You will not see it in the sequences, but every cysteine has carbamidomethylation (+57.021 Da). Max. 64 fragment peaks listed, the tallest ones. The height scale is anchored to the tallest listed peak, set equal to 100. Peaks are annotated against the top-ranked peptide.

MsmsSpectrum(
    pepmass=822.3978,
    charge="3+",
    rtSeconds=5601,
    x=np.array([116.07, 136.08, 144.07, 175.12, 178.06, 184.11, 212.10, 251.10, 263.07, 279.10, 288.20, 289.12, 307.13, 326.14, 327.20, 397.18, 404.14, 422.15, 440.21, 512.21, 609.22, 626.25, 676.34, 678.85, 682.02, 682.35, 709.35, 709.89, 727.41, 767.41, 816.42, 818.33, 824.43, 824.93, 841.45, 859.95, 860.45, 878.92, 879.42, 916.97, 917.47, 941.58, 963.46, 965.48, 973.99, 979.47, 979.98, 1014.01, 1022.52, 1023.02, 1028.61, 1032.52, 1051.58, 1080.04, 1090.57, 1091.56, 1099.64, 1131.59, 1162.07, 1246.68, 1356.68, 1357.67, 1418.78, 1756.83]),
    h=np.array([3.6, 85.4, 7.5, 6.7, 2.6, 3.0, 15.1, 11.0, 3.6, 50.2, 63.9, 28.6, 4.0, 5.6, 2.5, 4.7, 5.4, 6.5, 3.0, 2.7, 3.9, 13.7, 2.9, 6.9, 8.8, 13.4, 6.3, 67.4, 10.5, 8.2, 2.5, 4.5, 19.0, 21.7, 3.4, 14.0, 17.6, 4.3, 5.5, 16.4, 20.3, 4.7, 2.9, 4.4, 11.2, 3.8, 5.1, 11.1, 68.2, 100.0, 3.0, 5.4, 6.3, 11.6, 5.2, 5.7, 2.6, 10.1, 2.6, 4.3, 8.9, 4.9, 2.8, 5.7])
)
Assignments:
- y18^2 iso1, 1023.02
- imm(Y), 136.08
- y18^2, 1022.52
- y12^2, 709.89
- y2, 288.20
- int(YD), 279.10
- b2-18, 289.12
- y14^2 iso1, 824.93
- y16^2 iso1, 917.47
- y14^2, 824.43
- y15^2 iso1, 860.45
- y16^2, 916.97
- int(PN), 212.10
- y15^2, 859.95
- int(PNNAND), 626.25
- y18^3 iso1, 682.35
- y19^2, 1080.04
- y17^2, 973.99
- y18-17^2, 1014.01
- int(YD-28), 251.10
- y6, 727.41
- y18^3, 682.02
- y13^2, 767.41
- b1, 144.07
- y1, 175.12
- b3, 422.15
- y9, 1051.58
- int(PNN), 326.14
- b3-18, 404.14
- int(PNNA), 397.18
- b7, 818.33
- y17-17^2, 965.48
- b2, 307.13
- a1, 116.07
- y7, 841.45
- int(PNLD), 440.21
- int(PN-28), 184.11
- y12, 1418.78
Best candidate: [Acetyl]-TYDPNNANDPNRPLNPNLDLR - 99%
PTMs: acetylation on the N-terminus
Elemental formula: C104H161N33O37
Calculated mass: 2464.1731 Da
Error: -0.6 ppm
Matched intensity: 86%
Measured neutral mass: 2464.172 Da
Stretches of unproven order: P10-R12, P13-L14, P16-D19

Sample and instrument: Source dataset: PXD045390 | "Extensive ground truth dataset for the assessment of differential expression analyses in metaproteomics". The protease here was trypsin. Mass spectrometer Orbitrap Exploris 480, fragmentation HCD.